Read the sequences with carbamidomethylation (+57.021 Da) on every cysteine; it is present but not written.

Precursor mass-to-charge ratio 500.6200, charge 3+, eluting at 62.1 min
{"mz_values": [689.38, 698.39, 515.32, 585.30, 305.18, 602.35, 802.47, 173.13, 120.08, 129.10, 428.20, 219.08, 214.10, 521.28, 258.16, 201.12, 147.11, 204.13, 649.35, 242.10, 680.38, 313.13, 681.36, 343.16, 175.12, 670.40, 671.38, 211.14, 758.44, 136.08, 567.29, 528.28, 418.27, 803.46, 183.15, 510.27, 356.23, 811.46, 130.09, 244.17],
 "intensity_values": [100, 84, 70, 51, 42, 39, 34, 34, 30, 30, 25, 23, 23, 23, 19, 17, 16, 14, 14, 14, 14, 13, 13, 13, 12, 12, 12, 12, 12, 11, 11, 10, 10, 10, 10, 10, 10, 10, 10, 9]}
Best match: KNIGN(deam)GIISSPLTGK (0.98)
Precursor mass error: +1.8 ppm | Matched intensity: 70% | Bonds covered: 11 of 14 | From protein: Ubiquitin carboxyl-terminal hydrolase 36 (USP36, Q9P275) | Taxon: Homo sapiens
Matched peaks: {"y1-H2O": 129.10, "y1-NH3": 130.09, "y1": 147.11, "int PL-CO": 183.15, "y4-NH3++": 201.12, "y2": 204.13, "int PL": 211.14, "y5++": 258.16, "y3": 305.18, "int IGN(deam)G": 343.16, "b3": 356.23, "y4": 418.27, "b5-H2O": 510.27, "y5": 515.32, "b5": 528.28, "b6-H2O": 567.29, "b6": 585.30, "y6": 602.35, "b7-H2O": 680.38, "b7-NH3": 681.36, "y7": 689.38, "b7": 698.39, "y8": 802.47, "b8": 811.46}

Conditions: Organism(s): Homo sapiens. Experimental condition: treatment: SP1 motif DNA; method: label-free; digestion: trypsin and LysC. Enzyme used for proteolysis: trypsin. Precursor fragmentation: HCD.